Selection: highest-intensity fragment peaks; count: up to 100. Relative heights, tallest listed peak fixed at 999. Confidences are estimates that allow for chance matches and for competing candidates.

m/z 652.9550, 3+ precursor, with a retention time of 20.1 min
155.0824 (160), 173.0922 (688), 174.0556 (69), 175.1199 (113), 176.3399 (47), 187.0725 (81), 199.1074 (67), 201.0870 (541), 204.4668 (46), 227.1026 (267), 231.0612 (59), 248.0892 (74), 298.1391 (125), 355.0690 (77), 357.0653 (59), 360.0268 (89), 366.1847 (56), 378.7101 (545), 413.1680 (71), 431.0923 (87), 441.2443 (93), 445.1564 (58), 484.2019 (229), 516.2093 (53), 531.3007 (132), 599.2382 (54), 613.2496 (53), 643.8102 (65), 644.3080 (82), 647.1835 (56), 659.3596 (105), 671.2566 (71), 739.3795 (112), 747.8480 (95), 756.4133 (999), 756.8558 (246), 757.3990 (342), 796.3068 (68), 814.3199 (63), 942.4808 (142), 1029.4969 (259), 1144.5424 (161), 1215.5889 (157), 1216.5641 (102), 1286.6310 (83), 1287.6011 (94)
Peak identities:
y1 +R	175.1199
y3 +NK(+114.04)	531.3007
y4 +Q	659.3596
y5 +P	756.4133
y5^2	378.7101
y7 +GE	942.4808
y8 +S	1029.4969
y9 +D	1144.5424
y10 +A	1215.5889
y11 +A	1286.6310
y11^2	643.8102
y13^2 +PE	756.8558
b2 +AE	201.0870
b4 +ED	445.1564
b6 +PE	671.2566
y5-NH3	739.3795
y13-H2O^2	747.8480
a2	173.0922
int AD	187.0725
int PE-CO	199.1074
int PE	227.1026
int PEA	298.1391
int DPEA	413.1680
int PEAAD	484.2019
y11^2 13C	644.3080
Candidate sequences:
1. AEEDPEAADSGEPQNK(+114.04)R (99%)
Modifications: a diglycine remnant of ubiquitin on K16
Mass error: -1.3 ppm
Bond coverage: 11 of 16
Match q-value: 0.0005
Protein match: Telomeric repeat-binding factor 2-interacting protein 1 (TERF2IP, Q9NYB0)
Location: 213-229
Observed mass: 1955.843 Da
Residues whose order the peaks leave open: A1-E2, E3-D4, P5-E6, G11-E12, N15-K16

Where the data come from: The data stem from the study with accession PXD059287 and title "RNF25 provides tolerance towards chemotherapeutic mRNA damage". Taxonomy: Homo sapiens. Experimental condition: strain: HAP1; material: cells; dose: 5 µM; time: 4 hours; extract: diGly (ubiquitin remnant) peptide enrichment. Proteolytic enzyme: trypsin. Recorded with HCD fragmentation (instrument: Q Exactive Plus).